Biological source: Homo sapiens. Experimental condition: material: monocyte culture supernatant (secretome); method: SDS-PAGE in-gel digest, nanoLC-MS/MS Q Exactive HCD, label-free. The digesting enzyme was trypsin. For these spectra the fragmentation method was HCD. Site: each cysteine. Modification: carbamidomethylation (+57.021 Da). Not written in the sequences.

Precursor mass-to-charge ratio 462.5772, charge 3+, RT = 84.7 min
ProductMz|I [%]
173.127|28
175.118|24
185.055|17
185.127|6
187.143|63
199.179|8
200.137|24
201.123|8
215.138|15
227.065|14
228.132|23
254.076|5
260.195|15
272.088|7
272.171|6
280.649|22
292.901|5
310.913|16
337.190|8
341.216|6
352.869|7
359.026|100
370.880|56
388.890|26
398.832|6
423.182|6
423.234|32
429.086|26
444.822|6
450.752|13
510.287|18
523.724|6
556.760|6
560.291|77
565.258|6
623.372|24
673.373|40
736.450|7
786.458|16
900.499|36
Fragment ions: 175.12 y(1) +R, 423.23 y(3) +TF, 560.29 y(4) +H, 280.65 y(4)++, 673.37 y(5) +I, 337.19 y(5)++, 786.46 y(6) +L, 900.50 y(7) +N, 450.75 y(7)++, 272.09 b(2) +(+42.01)-DN, 254.08 b(2)-H2O, 341.22 internal INL
Candidates:
1. (+42.01)-DNTINLIHTFR, probability 0.99
Modified residues: acetylation on the N-terminus
Calculated monoisotopic mass: 1384.7099 Da
Matched intensity: 34%
Cleavages seen: 7 of 10
Precursor neutral mass: 1384.710 Da
Order not fixed by the main ion series: D1-N2, T3-I4, T9-F10